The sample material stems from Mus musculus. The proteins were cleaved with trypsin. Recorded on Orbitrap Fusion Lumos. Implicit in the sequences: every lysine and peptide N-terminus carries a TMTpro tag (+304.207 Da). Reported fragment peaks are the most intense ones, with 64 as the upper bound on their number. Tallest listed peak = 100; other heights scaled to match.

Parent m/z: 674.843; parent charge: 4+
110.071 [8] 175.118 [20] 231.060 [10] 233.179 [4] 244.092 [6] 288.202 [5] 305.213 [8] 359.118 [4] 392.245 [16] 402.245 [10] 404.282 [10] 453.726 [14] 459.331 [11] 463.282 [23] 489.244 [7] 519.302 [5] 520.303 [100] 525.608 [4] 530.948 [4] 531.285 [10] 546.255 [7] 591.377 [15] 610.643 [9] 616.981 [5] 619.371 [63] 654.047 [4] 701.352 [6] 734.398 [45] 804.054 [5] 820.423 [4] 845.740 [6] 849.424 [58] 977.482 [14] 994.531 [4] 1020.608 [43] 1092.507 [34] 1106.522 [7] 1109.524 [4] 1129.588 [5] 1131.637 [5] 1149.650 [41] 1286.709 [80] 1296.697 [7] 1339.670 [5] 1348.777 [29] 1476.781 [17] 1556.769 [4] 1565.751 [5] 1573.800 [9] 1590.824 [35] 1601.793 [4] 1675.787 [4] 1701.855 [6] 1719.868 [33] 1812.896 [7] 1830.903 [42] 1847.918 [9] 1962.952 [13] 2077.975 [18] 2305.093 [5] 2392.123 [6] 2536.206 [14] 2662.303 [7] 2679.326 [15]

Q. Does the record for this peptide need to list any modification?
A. Yes. The peptide carries the following: oxidation to kynurenine on W10.

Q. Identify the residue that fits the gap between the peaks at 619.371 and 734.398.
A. Peak-to-peak difference 115.027; matches aspartate (D), residue mass 115.027.

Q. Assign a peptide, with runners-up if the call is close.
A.
  SAGVDDQENW[Trp->Kynurenin]HEGKENIR, probability 90%

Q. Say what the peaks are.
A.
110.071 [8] [imm H] 175.118 [20] [y1+] 231.060 [10] [int DD] 233.179 [4] [n/a] 244.092 [6] [int DQ] 288.202 [5] [y2+] 305.213 [8] [cleaved tag] 359.118 [4] [int DDQ] 392.245 [16] [b1+] 402.245 [10] [y3+] 404.282 [10] [n/a] 453.726 [14] [n/a] 459.331 [11] [n/a] 463.282 [23] [b2+] 489.244 [7] [n/a] 519.302 [5] [n/a] 520.303 [100] [b3+] 525.608 [4] [n/a] 530.948 [4] [y10+++] 531.285 [10] [y4+] 546.255 [7] [n/a] 591.377 [15] [a4+] 610.643 [9] [n/a] 616.981 [5] [n/a] 619.371 [63] [b4+] 654.047 [4] [n/a] 701.352 [6] [n/a] 734.398 [45] [b5+] 804.054 [5] [n/a] 820.423 [4] [n/a] 845.740 [6] [n/a] 849.424 [58] [b6+] 977.482 [14] [b7+] 994.531 [4] [n/a] 1020.608 [43] [y6+] 1092.507 [34] [n/a] 1106.522 [7] [b8+] 1109.524 [4] [n/a] 1129.588 [5] [n/a] 1131.637 [5] [y7-H2O+] 1149.650 [41] [y7+] 1286.709 [80] [y8+] 1296.697 [7] [n/a] 1339.670 [5] [n/a] 1348.777 [29] [n/a] 1476.781 [17] [y9+] 1556.769 [4] [n/a] 1565.751 [5] [n/a] 1573.800 [9] [y10-NH3+] 1590.824 [35] [y10+] 1601.793 [4] [n/a] 1675.787 [4] [n/a] 1701.855 [6] [y11-H2O+] 1719.868 [33] [y11+] 1812.896 [7] [n/a] 1830.903 [42] [y12-NH3+] 1847.918 [9] [y12+] 1962.952 [13] [y13+] 2077.975 [18] [y14+] 2305.093 [5] [y17+] 2392.123 [6] [b16-NH3+] 2536.206 [14] [n/a] 2662.303 [7] [n/a] 2679.326 [15] [n/a]

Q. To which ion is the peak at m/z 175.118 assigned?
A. m/z 175.118 is assigned as y1+, that is, the last residue (R), charge 1+.